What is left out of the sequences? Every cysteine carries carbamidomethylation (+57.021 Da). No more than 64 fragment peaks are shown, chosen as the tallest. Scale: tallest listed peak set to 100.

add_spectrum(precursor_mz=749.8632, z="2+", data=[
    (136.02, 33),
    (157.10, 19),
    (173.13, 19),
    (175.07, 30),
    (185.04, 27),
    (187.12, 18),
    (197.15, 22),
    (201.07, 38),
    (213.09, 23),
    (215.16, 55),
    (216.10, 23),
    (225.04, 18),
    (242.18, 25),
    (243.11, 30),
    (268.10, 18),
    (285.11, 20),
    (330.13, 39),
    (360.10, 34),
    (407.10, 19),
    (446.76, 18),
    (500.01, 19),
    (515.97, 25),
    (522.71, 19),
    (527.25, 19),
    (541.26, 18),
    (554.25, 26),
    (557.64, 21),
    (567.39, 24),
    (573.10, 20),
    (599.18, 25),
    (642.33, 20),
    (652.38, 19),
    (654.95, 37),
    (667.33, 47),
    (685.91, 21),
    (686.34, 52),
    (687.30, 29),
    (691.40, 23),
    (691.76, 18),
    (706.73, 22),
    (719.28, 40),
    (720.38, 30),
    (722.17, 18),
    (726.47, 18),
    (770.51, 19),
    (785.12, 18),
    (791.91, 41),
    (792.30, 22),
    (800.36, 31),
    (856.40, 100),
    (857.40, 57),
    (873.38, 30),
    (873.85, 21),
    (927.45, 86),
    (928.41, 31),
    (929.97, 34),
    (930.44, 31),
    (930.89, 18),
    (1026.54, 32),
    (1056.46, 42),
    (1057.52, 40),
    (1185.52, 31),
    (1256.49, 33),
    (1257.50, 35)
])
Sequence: ELAEEAGISNFYR (confidence 99%)
Calculated mass: 1497.7100 Da; Share of listed intensity explained: 37%; Backbone bonds with an ion: 8 of 12; Source protein: Ferrochelatase (hemH, Q10WR6); Protein positions: 288-300; Species: Trichodesmium erythraeum
Identified fragments: 136.02 [Imm-Y], 157.10 [y1-H2O+], 175.07 [y1+], 215.16 [a2+], 225.04 [b2-H2O+], 243.11 [b2+], 554.25 [b5-H2O+], 599.18 [y4+], 686.34 [y5+], 687.30 [y5+ M+1], 856.40 [y7+], 857.40 [y7+ M+1], 927.45 [y8+], 928.41 [y8+ M+1], 1056.46 [y9+], 1185.52 [y10+], 1256.49 [y11+]

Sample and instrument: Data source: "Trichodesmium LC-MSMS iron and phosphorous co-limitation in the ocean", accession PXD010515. Origin (species): Trichodesmium erythraeum IMS101. The sample: strain: IMS101. Peptides were generated by digestion with trypsin. The instrument used was Orbitrap Fusion. Fragment tolerance: 0.5 m/z.